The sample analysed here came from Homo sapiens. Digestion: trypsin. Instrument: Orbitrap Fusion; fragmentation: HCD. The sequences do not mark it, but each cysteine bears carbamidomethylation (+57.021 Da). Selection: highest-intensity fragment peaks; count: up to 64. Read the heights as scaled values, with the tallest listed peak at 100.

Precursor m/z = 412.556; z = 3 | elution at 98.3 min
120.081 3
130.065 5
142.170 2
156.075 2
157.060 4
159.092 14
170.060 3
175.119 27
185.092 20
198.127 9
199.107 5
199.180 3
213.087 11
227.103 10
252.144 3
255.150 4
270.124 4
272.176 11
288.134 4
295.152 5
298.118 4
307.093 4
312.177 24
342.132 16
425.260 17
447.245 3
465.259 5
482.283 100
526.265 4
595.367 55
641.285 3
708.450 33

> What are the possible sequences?
DPEWLLGLHR - confident

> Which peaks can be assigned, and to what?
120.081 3 ?
130.065 5 ?
142.170 2 ?
156.075 2 ?
157.060 4 ?
159.092 14 immonium W
170.060 3 ?
175.119 27 y1
185.092 20 a2
198.127 9 ?
199.107 5 internal-PE-CO
199.180 3 ?
213.087 11 b2
227.103 10 internal-PE
252.144 3 ?
255.150 4 ?
270.124 4 ?
272.176 11 ?
288.134 4 ?
295.152 5 y2-NH3
298.118 4 ?
307.093 4 ?
312.177 24 y2
342.132 16 b3
425.260 17 y3
447.245 3 ?
465.259 5 y4-NH3
482.283 100 y4
526.265 4 internal-PEWL
595.367 55 y5
641.285 3 ?
708.450 33 y6